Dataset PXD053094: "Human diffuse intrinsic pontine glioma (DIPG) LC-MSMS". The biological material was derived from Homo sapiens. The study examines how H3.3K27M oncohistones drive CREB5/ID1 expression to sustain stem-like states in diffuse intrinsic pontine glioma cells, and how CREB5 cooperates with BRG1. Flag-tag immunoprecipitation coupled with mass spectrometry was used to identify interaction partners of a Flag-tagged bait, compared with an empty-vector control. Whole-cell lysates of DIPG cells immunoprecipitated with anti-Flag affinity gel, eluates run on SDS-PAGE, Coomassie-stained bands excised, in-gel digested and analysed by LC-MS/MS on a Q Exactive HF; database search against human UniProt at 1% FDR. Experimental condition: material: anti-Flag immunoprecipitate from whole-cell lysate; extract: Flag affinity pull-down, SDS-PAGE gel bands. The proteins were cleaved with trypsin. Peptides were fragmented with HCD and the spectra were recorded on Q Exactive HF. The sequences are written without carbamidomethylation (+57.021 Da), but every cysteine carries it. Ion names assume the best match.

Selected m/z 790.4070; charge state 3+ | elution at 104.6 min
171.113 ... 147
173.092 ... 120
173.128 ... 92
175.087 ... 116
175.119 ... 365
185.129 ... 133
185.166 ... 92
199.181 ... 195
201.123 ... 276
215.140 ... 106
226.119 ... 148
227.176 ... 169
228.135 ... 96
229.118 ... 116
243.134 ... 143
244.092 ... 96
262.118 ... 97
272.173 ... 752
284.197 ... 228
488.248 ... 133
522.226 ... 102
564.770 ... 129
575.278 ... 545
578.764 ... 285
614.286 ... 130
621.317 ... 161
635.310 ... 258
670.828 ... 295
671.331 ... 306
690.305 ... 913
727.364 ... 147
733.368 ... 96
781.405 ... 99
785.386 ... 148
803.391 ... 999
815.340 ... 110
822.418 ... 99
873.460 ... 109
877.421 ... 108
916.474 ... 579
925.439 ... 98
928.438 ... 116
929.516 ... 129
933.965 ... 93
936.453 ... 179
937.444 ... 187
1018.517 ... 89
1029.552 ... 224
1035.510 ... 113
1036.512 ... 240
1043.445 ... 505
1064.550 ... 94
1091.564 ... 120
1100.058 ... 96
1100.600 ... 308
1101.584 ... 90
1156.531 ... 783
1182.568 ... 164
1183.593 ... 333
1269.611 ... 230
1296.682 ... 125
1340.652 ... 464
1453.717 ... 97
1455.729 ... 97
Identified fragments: 175.119 is y(1), 185.129 is internal LA, 199.181 is internal LL-CO, 201.123 is internal LD-CO, 227.176 is internal LL, 229.118 is internal LD, 244.092 is b(3), 272.173 is y(2), 488.248 is y(4), 522.226 is b(10)++, 575.278 is y(5), 578.764 is b(11)++, 635.310 is b(12)++, 670.828 is b(13)++, 671.331 is b(13)++ 13C, 690.305 is y(6), 727.364 is b(14)++, 785.386 is y(7)-H2O, 803.391 is y(7), 815.340 is b(8), 916.474 is y(8), 1029.552 is y(9), 1043.445 is b(10), 1100.600 is y(10), 1156.531 is b(11), 1269.611 is b(12), 1340.652 is b(13), 1453.717 is b(14)
Leading candidate: AGDAAEHYLDLLALLLDSSEPR - firm
PTMs: none
Molecular formula: C104H165N27O36
Intensity explained: 67%
Source protein: Fanconi anemia group G protein (FANCG, O15287)
Location: 360-381
Protein's organism: Homo sapiens
Measured neutral mass: 2368.199 Da
Residues the ladder does not order: A1-D3, A4-Y8, L9-D10, S19-E20